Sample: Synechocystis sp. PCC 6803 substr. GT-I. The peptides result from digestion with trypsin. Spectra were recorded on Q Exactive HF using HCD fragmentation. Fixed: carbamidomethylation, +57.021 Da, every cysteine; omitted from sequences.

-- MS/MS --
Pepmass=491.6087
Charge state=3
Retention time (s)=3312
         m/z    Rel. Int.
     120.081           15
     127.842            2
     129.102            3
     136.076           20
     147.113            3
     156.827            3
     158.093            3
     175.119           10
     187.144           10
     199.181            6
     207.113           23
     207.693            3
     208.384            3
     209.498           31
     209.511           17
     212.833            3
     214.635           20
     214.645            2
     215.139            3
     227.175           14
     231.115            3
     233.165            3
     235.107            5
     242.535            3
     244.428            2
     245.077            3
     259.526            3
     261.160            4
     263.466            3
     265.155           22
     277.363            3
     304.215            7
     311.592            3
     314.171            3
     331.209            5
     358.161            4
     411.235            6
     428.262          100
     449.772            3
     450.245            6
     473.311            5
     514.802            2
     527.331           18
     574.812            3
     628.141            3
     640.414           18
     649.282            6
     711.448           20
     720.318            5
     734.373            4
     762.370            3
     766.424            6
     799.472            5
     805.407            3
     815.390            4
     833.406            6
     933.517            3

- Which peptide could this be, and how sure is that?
  AYGIDEIALVPGVR, confident

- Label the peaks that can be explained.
  428.262 [y4]; 207.113 [a2]; 214.635 [y4++]; 136.076 [immonium Y]; 711.448 [y7]; 640.414 [y6]; 527.331 [y5]; 175.119 [y1]; 411.235 [y4-NH3]; 649.282 [b6]; 833.406 [b8]; 235.107 [b2]; 331.209 [y3]; 358.161 [IDE internal]; 815.390 [b8-H2O]; 734.373 [a7]; 762.370 [b7]; 245.077 [DE internal]; 158.093 [y1-NH3]; 314.171 [EIA internal]; 805.407 [a8]; 215.139 [y4++ isotope]

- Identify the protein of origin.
  IMP dehydrogenase subunit (guaB, P73853), residues 14 to 27.

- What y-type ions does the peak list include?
  y1, y3, y4, y5, y6 and y7.

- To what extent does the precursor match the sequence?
  With a calculated m/z of 491.6084, the error comes to +0.5 ppm.

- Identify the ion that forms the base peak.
  mz=428.262; ion=y4; description=the last 4 residues (PGVR), charge 1+